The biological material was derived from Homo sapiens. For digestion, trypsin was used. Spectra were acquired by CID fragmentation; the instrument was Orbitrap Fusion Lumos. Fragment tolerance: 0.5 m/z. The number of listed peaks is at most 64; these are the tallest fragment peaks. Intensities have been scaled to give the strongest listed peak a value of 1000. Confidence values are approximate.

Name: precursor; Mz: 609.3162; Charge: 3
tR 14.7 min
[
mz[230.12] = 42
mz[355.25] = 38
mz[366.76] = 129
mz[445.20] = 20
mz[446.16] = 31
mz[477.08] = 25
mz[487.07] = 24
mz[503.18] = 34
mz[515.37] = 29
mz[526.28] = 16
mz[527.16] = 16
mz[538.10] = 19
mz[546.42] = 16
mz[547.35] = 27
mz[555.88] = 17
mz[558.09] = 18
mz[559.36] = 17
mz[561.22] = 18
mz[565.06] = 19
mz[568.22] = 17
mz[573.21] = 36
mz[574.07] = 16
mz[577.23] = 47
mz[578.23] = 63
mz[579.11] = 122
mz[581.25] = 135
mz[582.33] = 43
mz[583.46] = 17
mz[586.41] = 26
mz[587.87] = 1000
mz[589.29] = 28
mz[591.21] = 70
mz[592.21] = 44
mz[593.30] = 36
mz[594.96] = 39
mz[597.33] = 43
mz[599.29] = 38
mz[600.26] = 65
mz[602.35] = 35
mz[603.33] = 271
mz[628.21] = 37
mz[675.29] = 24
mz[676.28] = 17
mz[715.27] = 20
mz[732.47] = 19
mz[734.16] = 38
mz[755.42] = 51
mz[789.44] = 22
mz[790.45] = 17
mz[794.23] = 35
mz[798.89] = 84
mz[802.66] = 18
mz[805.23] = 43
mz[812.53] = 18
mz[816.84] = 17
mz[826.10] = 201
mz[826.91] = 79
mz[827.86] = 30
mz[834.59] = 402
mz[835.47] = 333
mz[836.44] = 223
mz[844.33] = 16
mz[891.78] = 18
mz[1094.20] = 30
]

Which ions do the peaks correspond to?
y4++	366.76
y9++	675.29
y10++ +C[Carbamidomethyl]	755.42
b2 +[TMT6plex]-SC[Carbamidomethyl]	477.08
b4 +EQ	734.16
b5 +A	805.23
b8++ +C[Carbamidomethyl]ES	591.21
b10++ +LK[TMT6plex]	826.10
y2-NH3	515.37
a3	578.23
parent-H2O+++	603.33

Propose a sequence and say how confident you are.
[TMT6plex]-SC[Carbamidomethyl]EQAC[Carbamidomethyl]ESLK[TMT6plex]R, 0.98

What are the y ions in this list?
y4, y9 and y10.

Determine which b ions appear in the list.
b2, b4, b5, b8 and b10.

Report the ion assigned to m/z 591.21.
The ion at m/z 591.21 is b8++, corresponding to the first 8 residues (SCEQACES), charge 2+.

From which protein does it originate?
Probable helicase with zinc finger domain (HELZ, P42694), residues 9 to 19.